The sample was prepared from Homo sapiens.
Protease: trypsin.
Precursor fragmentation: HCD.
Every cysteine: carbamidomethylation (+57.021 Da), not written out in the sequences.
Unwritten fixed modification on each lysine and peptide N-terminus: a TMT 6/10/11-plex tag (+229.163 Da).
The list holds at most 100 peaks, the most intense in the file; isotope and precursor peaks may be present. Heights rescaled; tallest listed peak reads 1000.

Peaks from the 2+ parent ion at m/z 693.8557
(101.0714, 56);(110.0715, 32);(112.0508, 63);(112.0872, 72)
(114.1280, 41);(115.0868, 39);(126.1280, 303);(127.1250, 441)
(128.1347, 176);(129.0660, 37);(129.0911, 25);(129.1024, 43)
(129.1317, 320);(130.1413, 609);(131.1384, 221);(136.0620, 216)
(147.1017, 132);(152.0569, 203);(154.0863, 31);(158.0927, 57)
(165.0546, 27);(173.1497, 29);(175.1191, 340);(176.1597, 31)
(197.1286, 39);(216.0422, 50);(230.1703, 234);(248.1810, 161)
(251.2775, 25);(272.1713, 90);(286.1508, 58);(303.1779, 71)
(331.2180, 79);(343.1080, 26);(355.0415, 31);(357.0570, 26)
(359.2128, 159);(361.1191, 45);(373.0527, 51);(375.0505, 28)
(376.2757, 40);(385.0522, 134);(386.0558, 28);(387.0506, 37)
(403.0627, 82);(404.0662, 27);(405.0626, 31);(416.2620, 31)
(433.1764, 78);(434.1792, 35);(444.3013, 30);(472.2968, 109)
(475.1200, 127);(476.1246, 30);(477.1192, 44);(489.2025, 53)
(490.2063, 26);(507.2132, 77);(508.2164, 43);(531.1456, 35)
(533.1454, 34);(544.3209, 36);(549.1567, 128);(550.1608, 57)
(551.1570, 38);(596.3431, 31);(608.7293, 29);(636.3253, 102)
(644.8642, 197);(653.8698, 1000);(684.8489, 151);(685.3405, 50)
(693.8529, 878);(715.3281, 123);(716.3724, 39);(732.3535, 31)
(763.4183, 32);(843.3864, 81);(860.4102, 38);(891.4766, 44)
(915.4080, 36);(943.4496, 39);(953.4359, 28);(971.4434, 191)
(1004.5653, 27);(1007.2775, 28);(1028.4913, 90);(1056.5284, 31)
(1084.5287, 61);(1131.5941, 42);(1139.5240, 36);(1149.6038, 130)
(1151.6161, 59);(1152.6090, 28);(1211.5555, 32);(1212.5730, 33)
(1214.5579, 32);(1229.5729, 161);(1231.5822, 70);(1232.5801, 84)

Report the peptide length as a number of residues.
The peptide has 8 residues.

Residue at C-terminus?
R, that is, arginine.

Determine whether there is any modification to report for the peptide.
Yes - phosphorylation on Y3.

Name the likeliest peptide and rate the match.
* ELY(ph)QQLQR (prob. 99%)

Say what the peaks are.
Q immonium (101.0714), R-17 immonium (112.0872), reporter ion (126.1280), reporter ion (127.1250), reporter ion (128.1347), reporter ion (129.1317), reporter ion (130.1413), reporter ion (131.1384), y1-17 (158.0927), y1 (175.1191), Y(ph) immonium (216.0422), tag ion (230.1703), y2-17 (286.1508), y2 (303.1779), a1 (331.2180), b1 (359.2128), y3 (416.2620), a2 (444.3013), b2 (472.2968), y4 (544.3209), p-98^2+ (644.8642), p-18^2+ (684.8489), p-17^2+ (685.3405), p^2+ (693.8529), b3 (715.3281), b4 (843.3864), y6 (915.4080), a5 (943.4496), b5-18 (953.4359), b5 (971.4434), y7 (1028.4913), a6 (1056.5284), b6 (1084.5287)

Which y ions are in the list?
y1, y2, y3, y4, y6 and y7.

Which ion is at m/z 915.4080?
That peak, m/z 915.4080, is y6: the last 6 residues (YQQLQR), charge 1+.

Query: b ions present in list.
b1, b2, b3, b4, b5 and b6.